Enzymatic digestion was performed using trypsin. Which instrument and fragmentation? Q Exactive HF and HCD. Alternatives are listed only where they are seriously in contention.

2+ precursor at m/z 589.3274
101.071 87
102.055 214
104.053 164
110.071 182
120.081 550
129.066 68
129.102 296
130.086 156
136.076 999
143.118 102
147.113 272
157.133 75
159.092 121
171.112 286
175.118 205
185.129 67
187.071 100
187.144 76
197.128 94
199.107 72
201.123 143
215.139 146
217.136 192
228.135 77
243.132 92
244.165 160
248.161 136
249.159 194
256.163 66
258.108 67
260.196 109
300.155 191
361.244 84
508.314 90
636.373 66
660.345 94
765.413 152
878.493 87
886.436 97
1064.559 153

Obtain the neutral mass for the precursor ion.
1176.640 Da, i.e. (m/z − 1.00728) × 2.

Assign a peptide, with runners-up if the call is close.
LGEIEQFLTK - secure, 99%

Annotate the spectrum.
101.071: Q immonium
102.055: E immonium
120.081: F immonium
129.102: y1-H2O
130.086: y1-NH3
143.118: a2
147.113: y1
171.112: b2
248.161: y2
300.155: b3
361.244: y3
508.314: y4
636.373: y5
765.413: y6
878.493: y7
1064.559: y9

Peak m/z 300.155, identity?
m/z 300.155 represents b3, namely the first 3 residues (LGE), charge 1+.

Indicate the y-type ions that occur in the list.
y1, y2, y3, y4, y5, y6, y7 and y9.